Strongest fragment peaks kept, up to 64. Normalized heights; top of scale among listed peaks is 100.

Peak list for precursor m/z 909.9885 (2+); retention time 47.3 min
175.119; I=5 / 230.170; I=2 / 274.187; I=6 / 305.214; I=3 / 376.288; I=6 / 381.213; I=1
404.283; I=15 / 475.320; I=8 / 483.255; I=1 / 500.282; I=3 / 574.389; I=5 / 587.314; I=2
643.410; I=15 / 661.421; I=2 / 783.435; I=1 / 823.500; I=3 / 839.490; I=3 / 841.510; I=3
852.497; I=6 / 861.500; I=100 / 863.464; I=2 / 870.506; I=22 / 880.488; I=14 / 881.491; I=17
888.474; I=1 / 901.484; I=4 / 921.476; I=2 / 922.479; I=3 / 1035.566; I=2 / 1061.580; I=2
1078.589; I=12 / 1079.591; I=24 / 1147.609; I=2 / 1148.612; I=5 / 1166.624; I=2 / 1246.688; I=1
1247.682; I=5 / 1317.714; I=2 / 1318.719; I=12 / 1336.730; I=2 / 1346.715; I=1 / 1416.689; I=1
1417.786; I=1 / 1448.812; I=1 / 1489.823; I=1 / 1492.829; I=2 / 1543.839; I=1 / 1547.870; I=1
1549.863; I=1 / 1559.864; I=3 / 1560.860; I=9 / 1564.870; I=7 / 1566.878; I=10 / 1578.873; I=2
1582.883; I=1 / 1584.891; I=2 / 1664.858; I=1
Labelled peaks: y1+ (175.119); y2+ (274.187); y4+ (500.282); y5+ (587.314); y7+ (783.435); y8+ (880.488); y10+ (1078.589); b1+ (404.283); b2+ (475.320); b3+ (574.389); y4-NH3+ (483.255); y8-NH3+ (863.464); y11-H3PO4+ (1147.609); y12-H3PO4+ (1246.688); y13-H3PO4+ (1317.714); b4-H3PO4+ (643.410); b6-H3PO4+ (841.510); b6-H2O+ (921.476); a1+ (376.288); internal PPVS (381.213); intact tag (305.214); b6-H2O+ iso1 (922.479)
Candidate peptides:
  [+304.2071]-VAVS[+79.9663]PTPPVSPEVR - near certain
PTMs: a TMTpro tag on the N-terminus and phosphorylation on S4
Chemical formula: C72[13C]7H133N18[15N]2O26P
Calculated mass: 1817.9613 Da
Mass error: +0.6 ppm
Explained intensity: 30%
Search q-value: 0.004
Source protein: Centrosomal protein of 164 kDa (CEP164, Q9UPV0)

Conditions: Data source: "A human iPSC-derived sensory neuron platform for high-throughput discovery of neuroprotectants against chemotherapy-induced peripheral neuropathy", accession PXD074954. The analysed material came from Homo sapiens. Sample details: run type: fraction series; extract: Fe-NTA phosphopeptide enrichment; fraction: 2. Peptides were generated by digestion with trypsin. Spectra from Orbitrap Ascend, fragmentation method HCD.